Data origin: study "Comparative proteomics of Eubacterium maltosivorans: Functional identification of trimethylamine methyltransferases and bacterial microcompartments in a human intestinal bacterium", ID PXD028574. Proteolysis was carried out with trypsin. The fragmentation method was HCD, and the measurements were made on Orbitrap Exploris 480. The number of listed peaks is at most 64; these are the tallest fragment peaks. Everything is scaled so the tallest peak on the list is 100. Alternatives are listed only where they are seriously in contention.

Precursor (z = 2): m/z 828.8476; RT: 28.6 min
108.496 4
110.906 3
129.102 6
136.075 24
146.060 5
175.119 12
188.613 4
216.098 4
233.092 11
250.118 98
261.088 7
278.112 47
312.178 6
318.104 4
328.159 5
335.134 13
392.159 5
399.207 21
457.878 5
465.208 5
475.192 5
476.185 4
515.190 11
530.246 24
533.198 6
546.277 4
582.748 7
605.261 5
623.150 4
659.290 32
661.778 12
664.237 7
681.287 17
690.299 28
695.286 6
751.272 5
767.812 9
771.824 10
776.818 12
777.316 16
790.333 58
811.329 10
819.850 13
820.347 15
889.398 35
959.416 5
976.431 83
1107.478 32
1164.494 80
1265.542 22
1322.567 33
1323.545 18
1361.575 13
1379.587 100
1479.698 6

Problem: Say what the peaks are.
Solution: immonium Y at 136.075, y1 at 175.119, int GGT at 216.098, a2 at 250.118, b2-NH3 at 261.088, b2 at 278.112, y2 at 312.178, b3-NH3 at 318.104, b3 at 335.134, b4 at 392.159, y3 at 399.207, b5-H2O at 475.192, b5-NH3 at 476.185, y4 at 530.246, b6-NH3 at 533.198, y10++ at 582.748, y5 at 659.290, y12++ at 661.778, b7-NH3 at 664.237, y13-H2O++ at 681.287, y13++ at 690.299, b8-NH3 at 751.272, y14++ at 771.824, y6 at 790.333, parent-H2O++ at 819.850, parent-NH3++ at 820.347, y7 at 889.398, y8-NH3 at 959.416, y8 at 976.431, y9 at 1107.478, y10 at 1164.494, y11 at 1265.542, y12 at 1322.567, y13-H2O at 1361.575, y13 at 1379.587

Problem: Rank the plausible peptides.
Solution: NYGGTGMSVMEMSHR
Probability: 99%

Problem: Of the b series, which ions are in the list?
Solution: b2, b3 and b4.

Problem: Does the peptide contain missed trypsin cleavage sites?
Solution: It has none.